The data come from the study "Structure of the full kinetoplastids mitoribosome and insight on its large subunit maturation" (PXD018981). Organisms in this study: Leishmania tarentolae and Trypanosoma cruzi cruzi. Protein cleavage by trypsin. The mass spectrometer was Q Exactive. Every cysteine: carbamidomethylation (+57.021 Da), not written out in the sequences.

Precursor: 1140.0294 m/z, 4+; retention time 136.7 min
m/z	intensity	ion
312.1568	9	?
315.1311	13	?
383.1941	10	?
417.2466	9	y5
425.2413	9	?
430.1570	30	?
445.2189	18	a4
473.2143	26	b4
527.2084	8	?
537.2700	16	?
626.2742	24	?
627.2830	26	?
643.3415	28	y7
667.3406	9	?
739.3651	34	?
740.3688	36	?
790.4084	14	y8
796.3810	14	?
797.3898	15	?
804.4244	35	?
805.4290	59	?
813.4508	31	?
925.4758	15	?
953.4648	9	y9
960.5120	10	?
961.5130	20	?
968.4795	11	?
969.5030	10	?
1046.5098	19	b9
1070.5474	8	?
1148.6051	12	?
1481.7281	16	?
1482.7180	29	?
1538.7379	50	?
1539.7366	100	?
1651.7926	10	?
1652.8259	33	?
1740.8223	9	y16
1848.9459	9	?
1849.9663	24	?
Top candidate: TYAHPPEIHPTNLSFNDIDSMYCIGNDELMKYFPEGVGGK (possible, 60%)
Observed mass: 4556.088 Da
Likely also present: DQADPVIGPEWTYPGIFENK (2+), giving b3 = 315.1311; b4 = 430.1570; b5 = 527.2084; y4 = 537.2700; b6 = 626.2742; b7 = 739.3651; b8 = 796.3810; y7 = 804.4244